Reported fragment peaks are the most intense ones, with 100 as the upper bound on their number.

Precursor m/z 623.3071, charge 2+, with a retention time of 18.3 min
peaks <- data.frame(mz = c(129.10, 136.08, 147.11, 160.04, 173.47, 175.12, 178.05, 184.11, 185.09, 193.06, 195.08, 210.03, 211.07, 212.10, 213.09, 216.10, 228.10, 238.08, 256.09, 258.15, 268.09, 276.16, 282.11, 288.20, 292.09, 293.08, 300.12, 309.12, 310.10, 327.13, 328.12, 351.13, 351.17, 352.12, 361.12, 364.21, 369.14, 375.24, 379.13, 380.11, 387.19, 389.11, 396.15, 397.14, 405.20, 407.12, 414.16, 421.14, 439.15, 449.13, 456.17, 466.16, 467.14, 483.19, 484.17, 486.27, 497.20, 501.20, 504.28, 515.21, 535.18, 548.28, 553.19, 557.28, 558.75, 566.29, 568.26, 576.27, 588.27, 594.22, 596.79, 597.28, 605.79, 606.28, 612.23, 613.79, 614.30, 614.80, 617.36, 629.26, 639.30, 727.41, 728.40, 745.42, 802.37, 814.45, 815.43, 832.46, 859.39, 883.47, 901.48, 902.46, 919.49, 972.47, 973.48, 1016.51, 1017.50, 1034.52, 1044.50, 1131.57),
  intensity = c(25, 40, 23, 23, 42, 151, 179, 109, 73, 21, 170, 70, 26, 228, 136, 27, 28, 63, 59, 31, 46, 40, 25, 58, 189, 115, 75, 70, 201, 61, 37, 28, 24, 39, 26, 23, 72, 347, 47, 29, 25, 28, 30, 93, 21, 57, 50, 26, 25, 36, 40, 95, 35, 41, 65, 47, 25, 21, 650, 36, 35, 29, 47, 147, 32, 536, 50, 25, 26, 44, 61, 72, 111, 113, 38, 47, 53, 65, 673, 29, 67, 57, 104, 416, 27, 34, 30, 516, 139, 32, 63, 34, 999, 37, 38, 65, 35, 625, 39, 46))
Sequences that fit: {"NPDSSQIESLR": "very strong, 99%"}
Molecular formula: C50H84N16O21
Calculated mass: 1244.5997 Da
Mass error: -0.0 ppm
Matched intensity: 72%
Cleavages seen: 10 of 10
Protein: Uncharacterized protein (KsCSTR_32160, Q1Q4S1)
Protein's organism: Kuenenia stuttgartiensis
What each peak is: y1 175.12, a2 184.11, PD-CO internal 185.09, b2-NH3 195.08, b2 212.10, PD internal 213.09, SQ internal 216.10, PDS-H2O internal 282.11, y2 288.20, PDS internal 300.12, b3-H2O 309.12, b3-NH3 310.10, b3 327.13, y6-H2O++ 364.21, y3 375.24, b4-H2O 396.15, b4-NH3 397.14, b4 414.16, b5-H2O 483.19, b5-NH3 484.17, y4-H2O 486.27, b5 501.20, y4 504.28, PDSSQ internal 515.21, y10-H2O++ 557.28, y10++ 566.29, b6-NH3 612.23, prec-H2O++ 614.30, prec-NH3++ 614.80, y5 617.36, b6 629.26, y6-H2O 727.41, y6-NH3 728.40, y6 745.42, y7-H2O 814.45, y7-NH3 815.43, y7 832.46, y8-H2O 901.48, y8-NH3 902.46, y8 919.49, y9-H2O 1016.51, y9-NH3 1017.50, y9 1034.52, y10 1131.57

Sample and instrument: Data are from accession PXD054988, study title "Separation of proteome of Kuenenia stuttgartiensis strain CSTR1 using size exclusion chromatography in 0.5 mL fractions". organism=Candidatus Kuenenia stuttgartensis. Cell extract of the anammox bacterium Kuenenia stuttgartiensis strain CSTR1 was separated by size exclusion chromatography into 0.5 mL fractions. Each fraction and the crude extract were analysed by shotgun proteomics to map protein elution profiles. Conditions of this sample: run type: fraction series; strain: CSTR1; material: cell extract; extract: size exclusion fraction F4 (0.5 mL); fraction: F4. Enzymatic digestion was performed using trypsin. The spectra come from Orbitrap Fusion, and fragmentation was by HCD.